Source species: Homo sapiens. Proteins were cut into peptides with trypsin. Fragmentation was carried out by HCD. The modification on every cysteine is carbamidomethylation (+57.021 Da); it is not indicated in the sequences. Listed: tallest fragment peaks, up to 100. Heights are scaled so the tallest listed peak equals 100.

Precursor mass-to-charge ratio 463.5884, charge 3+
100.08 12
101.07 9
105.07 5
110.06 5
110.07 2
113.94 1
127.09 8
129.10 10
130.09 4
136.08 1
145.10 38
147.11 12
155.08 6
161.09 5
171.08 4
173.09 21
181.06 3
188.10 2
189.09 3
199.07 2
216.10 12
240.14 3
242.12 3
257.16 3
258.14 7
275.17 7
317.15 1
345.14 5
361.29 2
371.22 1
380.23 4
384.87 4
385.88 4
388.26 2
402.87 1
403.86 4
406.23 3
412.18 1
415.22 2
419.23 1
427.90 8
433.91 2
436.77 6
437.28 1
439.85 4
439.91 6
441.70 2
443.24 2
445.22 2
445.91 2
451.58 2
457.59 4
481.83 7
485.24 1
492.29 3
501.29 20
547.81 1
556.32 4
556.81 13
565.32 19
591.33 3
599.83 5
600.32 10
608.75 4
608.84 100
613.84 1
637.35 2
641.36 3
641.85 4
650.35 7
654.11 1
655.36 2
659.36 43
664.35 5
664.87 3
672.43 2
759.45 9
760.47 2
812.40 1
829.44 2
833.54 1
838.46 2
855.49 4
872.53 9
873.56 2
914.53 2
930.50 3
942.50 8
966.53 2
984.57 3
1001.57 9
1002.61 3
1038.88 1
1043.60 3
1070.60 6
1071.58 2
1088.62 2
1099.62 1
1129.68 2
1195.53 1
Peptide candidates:
#1 ATSQELSRQIQK [99%]
Modifications: none | Precursor mass error: +1.0 ppm | Intensity explained: 68% | Bond coverage: 9 of 11 | Organism: Homo sapiens | Observed mass: 1387.743 Da | Order not shown by the fragments: S7-Q9
Peak identities:
y(10)++: 608.84
y(11)++: 659.36
a(2)+: 145.10
b(2)+: 173.09
y(8)++: 501.29
y(9)++: 565.32
y(9)-NH3++: 556.81
internal-SQ: 216.10
y(1)+: 147.11
y(10)-NH3++: 600.32
y(1)-H2O+: 129.10
y(8)+: 1001.57
y(6)+: 759.45
imm. Q: 101.07
y(7)+: 872.53
y(2)-NH3+: 258.14
y(2)+: 275.17
y(11)-H2O++: 650.35
b(2)-H2O+: 155.08
y(7)++: 436.77
internal-SQE: 345.14
internal-TS-CO: 161.09
y(10)-H2O++: 599.83
y(6)++: 380.23
y(1)-NH3+: 130.09
internal-TS-H2O: 171.08
b(3)-H2O+: 242.12
y(2)-H2O+: 257.16
internal-TS: 189.09
y(8)-H2O++: 492.29
y(3)+: 388.26
internal-SQ-CO: 188.10